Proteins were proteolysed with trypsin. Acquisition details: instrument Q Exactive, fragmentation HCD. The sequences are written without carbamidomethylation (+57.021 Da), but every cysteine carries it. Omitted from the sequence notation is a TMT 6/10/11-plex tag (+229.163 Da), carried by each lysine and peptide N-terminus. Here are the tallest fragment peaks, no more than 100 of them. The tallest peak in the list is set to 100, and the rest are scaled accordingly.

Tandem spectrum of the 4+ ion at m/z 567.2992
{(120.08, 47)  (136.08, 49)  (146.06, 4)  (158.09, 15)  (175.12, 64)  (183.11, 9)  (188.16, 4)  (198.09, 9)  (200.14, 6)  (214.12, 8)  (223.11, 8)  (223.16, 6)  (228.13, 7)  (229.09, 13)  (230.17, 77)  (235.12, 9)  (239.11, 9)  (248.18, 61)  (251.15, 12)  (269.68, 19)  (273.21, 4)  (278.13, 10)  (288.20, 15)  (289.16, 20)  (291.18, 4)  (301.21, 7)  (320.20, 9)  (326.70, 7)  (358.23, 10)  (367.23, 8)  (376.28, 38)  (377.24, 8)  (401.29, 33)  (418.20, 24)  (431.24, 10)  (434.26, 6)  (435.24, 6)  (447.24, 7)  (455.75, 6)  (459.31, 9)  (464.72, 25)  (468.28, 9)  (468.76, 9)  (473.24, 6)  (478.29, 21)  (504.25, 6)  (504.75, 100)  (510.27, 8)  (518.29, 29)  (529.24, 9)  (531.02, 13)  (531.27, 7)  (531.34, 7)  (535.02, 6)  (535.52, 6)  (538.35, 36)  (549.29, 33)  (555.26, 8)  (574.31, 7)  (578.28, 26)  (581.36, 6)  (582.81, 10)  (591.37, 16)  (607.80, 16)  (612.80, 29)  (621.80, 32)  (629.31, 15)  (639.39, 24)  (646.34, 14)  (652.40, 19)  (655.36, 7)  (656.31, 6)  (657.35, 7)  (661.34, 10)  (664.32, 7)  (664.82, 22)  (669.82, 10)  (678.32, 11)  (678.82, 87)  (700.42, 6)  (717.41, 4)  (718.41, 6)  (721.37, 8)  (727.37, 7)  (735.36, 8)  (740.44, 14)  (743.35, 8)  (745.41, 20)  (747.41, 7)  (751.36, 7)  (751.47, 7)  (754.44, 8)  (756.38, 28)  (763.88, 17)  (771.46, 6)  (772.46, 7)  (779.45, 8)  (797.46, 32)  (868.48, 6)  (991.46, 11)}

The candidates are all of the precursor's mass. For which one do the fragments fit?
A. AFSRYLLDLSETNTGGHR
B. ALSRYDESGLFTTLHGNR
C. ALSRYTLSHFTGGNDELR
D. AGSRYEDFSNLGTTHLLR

Answer: D (AGSRYEDFSNLGTTHLLR).

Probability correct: 99%
Labelled peaks: {"y1": 175.12, "y2": 288.20, "y3": 401.29, "y4": 538.35, "y4++": 269.68, "y5": 639.39, "y5++": 320.20, "y6": 740.44, "y7": 797.46, "b1": 301.21, "b2": 358.23, "b6++": 447.24, "b7++": 504.75, "b8++": 578.28, "b9++": 621.80, "b10++": 678.82, "b11++": 735.36, "b12++": 763.88, "y1-NH3": 158.09, "y7-H2O": 779.45, "b7-NH3": 991.46, "b9-H2O++": 612.80, "b10-H2O++": 669.82, "a1": 273.21, "int. NL-CO": 200.14, "int. HL-CO": 223.16, "int. NL": 228.13, "int. TH": 239.11, "int. HL": 251.15, "imm F": 120.08, "imm Y": 136.08, "intact tag": 230.17}